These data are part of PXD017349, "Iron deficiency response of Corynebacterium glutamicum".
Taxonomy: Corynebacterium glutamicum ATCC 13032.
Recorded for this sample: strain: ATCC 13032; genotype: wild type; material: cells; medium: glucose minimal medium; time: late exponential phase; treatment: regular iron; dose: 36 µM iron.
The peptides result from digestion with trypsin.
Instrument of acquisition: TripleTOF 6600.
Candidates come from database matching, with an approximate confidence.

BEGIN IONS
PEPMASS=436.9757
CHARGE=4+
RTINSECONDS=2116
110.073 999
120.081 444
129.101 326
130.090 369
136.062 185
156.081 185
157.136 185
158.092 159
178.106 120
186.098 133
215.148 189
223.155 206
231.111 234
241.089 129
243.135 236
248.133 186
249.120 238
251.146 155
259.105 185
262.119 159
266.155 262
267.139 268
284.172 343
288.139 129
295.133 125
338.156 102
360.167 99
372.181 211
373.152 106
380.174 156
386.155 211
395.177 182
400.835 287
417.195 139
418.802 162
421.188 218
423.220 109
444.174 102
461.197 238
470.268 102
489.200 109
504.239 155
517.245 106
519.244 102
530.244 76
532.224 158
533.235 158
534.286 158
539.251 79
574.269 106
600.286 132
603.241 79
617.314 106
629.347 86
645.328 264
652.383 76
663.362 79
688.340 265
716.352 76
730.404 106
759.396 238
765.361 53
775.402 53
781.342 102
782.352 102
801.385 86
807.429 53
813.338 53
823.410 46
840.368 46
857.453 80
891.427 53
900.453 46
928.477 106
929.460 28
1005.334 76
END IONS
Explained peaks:
y2 284.172
y5 663.362
y7 857.453
y8 928.477
b2 243.135
b3 372.181
b4 519.244
y1-H2O 129.101
imm H 110.073
imm F 120.081
ID: IEEFNALAGHEHIHK
Match confidence: very high, 99%
Other candidates: n/a
PTMs: none | Calculated monoisotopic mass: 1743.8693 Da | Precursor mass error: +2.5 ppm | Explained intensity: 24% | Cleavages seen: 7 of 14 | Protein: Adenylosuccinate lyase (Cgl2598, Q8NMH5) | Organism: Corynebacterium glutamicum | Residues whose order the peaks leave open: I1-E2, N5-L7, G9-H10, E11-I13, H14-K15